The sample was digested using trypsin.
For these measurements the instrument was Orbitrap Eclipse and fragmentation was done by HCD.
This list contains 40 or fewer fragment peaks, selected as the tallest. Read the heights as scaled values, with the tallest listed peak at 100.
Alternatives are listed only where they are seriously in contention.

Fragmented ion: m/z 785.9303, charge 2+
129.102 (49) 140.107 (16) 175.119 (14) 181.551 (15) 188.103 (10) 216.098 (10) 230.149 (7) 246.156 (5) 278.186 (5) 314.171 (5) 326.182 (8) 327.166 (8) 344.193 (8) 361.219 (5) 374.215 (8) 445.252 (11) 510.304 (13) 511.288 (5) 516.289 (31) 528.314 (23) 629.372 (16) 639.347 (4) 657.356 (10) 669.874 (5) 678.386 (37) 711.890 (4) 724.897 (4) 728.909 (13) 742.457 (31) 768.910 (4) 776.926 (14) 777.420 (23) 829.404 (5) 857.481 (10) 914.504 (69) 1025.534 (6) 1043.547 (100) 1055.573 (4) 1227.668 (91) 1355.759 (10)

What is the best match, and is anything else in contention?
NTKK[Propionyl]EGDLIAAQAR, 90%

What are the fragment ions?
mz,ion
175.12,y1
188.10,a2
216.10,b2
230.15,TK internal
246.16,y2
314.17,K[Propionyl]E internal
326.18,b3-H2O
327.17,b3-NH3
344.19,b3
374.22,y3
445.25,y4
510.30,b4-H2O
511.29,b4-NH3
516.29,y5
528.31,b4
629.37,y6
639.35,b5-H2O
657.36,b5
669.87,y12-NH3++
678.39,y12++
728.91,y13++
742.46,y7
776.93,precursor-H2O++
777.42,precursor-NH3++
829.40,b7
857.48,y8
914.50,y9
1025.53,y10-H2O
1043.55,y10
1055.57,b9
1227.67,y11
1355.76,y12

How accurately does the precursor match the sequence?
The mass error is -0.9 ppm, as the calculated m/z is 785.9310.

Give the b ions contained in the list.
b2, b3, b4, b5, b7 and b9.

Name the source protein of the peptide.
Prelamin-A/C (LMNA, P02545, Homo sapiens), residues 120 to 133.